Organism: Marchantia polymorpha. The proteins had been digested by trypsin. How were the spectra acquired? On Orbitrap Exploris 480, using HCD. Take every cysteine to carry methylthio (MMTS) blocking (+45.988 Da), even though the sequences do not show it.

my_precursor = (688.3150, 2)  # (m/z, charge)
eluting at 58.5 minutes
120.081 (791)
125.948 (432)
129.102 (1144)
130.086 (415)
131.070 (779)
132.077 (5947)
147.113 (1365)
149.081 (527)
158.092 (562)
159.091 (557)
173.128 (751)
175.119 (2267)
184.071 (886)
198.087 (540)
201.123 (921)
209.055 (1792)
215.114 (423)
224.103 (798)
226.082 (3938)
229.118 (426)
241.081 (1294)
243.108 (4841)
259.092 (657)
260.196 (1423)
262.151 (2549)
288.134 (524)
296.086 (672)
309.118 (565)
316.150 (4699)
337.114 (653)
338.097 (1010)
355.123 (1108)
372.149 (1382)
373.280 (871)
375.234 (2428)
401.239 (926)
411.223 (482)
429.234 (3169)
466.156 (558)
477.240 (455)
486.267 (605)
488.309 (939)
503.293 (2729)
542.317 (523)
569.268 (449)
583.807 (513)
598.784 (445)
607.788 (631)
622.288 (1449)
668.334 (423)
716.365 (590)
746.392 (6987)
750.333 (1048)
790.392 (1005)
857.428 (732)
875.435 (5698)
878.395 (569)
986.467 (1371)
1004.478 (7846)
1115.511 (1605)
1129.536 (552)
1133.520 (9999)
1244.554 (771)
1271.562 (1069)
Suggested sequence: NQEEEGWQLSR
Assignment confidence: confident
Molecular formula: C57H86N18O22 | Theoretical neutral mass: 1374.6164 Da | Explained intensity: 61% | Backbone bonds with an ion: 8 of 10 | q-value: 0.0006
Fragment matches: 158.092 (y1-NH3), 159.091 (immonium W), 173.128 (int. LS-CO), 175.119 (y1), 201.123 (int. LS), 215.114 (a2), 226.082 (b2-NH3), 241.081 (int. EE-H2O), 243.108 (b2), 259.092 (int. EE), 262.151 (y2), 355.123 (b3-NH3), 372.149 (b3), 375.234 (y3), 486.267 (y4-NH3), 503.293 (y4), 622.288 (y10-H2O++), 746.392 (y6), 857.428 (y7-H2O), 875.435 (y7), 986.467 (y8-H2O), 1004.478 (y8), 1115.511 (y9-H2O), 1133.520 (y9), 1244.554 (y10-NH3)